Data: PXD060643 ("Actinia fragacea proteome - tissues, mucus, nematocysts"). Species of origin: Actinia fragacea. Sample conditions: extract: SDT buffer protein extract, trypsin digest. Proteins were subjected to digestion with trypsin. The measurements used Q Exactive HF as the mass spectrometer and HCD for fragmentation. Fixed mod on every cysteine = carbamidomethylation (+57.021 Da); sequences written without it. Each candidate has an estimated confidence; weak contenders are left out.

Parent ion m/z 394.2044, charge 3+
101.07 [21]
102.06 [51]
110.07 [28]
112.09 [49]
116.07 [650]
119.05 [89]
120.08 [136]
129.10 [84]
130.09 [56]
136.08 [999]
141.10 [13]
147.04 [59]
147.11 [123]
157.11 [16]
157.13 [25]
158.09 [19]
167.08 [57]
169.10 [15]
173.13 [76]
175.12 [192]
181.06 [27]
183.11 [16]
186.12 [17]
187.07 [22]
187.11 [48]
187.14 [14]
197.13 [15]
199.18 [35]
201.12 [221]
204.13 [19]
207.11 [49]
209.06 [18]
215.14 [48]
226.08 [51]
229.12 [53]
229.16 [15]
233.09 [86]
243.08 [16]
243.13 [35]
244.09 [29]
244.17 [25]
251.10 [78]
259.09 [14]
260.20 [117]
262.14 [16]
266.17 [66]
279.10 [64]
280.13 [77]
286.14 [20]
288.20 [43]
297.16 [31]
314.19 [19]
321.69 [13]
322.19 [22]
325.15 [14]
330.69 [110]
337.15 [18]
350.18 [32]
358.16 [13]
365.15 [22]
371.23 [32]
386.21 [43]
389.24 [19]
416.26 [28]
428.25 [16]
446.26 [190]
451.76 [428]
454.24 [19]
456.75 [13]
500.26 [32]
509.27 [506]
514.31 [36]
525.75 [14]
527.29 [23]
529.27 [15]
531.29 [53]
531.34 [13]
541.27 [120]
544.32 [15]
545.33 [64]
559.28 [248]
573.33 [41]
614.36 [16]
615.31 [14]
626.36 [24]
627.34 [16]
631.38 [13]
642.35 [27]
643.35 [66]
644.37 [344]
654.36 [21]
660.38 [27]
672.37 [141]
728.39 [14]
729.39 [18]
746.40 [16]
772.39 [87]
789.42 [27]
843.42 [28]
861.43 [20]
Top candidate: YDIEESIRR
Confidence in the match: near certain, 99%
Cleavages seen: 6 of 8 | Source protein: Annexin (LOC116292804, A0A6P8HTJ7) | Stretches of unproven order: S6-R8
Matched peaks: 175.12 [y_1] | 531.34 [y_4] | 266.17 [y_4++] | 660.38 [y_5] | 330.69 [y_5++] | 789.42 [y_6] | 451.76 [y_7++] | 509.27 [y_8++] | 279.10 [b_2] | 157.11 [y_1-H2O] | 158.09 [y_1-NH3] | 314.19 [y_2-NH3] | 514.31 [y_4-NH3] | 643.35 [y_5-NH3] | 321.69 [y_5-H2O++] | 772.39 [y_6-NH3] | 386.21 [y_6-H2O++] | 500.26 [y_8-H2O++] | 251.10 [a_2] | 358.16 [internal DIE] | 102.06 [immonium E] | 112.09 [immonium R-NH3] | 136.08 [immonium Y]